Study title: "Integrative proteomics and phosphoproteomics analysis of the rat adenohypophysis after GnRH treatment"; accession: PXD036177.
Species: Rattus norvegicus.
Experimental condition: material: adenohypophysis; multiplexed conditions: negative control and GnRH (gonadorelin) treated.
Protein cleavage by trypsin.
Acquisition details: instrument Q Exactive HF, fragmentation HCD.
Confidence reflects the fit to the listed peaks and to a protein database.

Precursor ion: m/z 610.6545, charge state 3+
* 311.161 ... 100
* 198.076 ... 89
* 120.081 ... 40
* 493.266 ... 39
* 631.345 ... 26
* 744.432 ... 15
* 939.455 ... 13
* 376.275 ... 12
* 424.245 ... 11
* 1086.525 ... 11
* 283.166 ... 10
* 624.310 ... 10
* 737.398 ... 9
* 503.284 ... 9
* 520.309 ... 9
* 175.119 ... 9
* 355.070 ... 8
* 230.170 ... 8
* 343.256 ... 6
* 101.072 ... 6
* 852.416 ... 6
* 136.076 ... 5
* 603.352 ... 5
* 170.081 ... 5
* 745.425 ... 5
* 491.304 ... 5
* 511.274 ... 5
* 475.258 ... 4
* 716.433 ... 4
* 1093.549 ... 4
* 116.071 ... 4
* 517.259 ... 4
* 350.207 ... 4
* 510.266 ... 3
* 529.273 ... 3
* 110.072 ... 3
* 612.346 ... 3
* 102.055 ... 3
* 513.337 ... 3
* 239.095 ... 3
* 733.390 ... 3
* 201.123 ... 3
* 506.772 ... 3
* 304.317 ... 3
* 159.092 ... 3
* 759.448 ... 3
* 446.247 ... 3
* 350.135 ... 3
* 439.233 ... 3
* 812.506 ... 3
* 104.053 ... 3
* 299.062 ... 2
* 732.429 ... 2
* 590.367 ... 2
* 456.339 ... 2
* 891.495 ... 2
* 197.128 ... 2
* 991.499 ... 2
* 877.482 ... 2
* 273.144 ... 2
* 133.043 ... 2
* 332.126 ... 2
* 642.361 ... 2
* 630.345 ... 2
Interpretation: (tmt)-LC(cam)QIFSDLNATYR
Estimated confidence: firm, 99%
Other candidates: none
Mods: a TMT 6/10/11-plex tag on the N-terminus and carbamidomethylation on C2 | Monoisotopic mass: 1828.9345 Da | Precursor mass error: +3.9 ppm | Bonds covered: 11 of 12 | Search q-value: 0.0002 | Precursor neutral mass: 1828.942 Da
Ion assignments: Q immonium = 101.072; F immonium = 120.081; C(cam) immonium = 133.043; Y immonium = 136.076; y1 = 175.119; whole tag = 230.170; int FSD-H2O = 332.126; b1 = 343.256; int FSD = 350.135; y3 = 439.233; b2 = 503.284; y4 = 510.266; a3 = 603.352; y5 = 624.310; b3 = 631.345; a4 = 716.433; y6 = 737.398; b4 = 744.432; y7 = 852.416; b5 = 891.495; y8 = 939.455; y9 = 1086.525; b7 = 1093.549